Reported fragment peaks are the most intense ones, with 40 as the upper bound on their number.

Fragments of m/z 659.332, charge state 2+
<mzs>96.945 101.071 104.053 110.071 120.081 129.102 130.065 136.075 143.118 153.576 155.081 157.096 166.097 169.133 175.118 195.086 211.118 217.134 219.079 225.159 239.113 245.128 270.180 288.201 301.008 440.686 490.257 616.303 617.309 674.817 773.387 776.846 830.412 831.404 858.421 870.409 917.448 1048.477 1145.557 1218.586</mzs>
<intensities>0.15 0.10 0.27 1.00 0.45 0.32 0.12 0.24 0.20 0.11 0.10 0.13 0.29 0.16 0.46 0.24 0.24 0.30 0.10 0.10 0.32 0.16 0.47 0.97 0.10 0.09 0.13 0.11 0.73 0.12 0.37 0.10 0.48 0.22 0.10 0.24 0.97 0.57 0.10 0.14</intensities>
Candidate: VGIMSGPWSDLR 99%
Chemical formula: C58H92N16O17S
Theoretical neutral mass: 1316.6547 Da
Share of listed intensity explained: 51%
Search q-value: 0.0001
Species: Nitrospira moscoviensis
Peak labels:
104.053 immonium M
129.102 a2
155.081 int. GP
157.096 b2
175.118 y1
217.134 int. IM-CO
219.079 int. MS
245.128 int. IM
270.180 b3
288.201 y2
490.257 y4
773.387 y6
830.412 y7
917.448 y8
1048.477 y9
1218.586 y11

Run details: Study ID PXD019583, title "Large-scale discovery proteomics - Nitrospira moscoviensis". Organism(s): Nitrospira moscoviensis. Sample details: run type: fraction series; strain: M-1; genome: NZ_CP011801.1; material: cells; medium: NOB mineral salts medium with nitrite; setting: membrane bioreactor, steady state; extract: soluble protein fraction, high pH reversed-phase fractionated; fraction: high pH fraction 7. Protease used: trypsin. Acquisition was done on Q Exactive.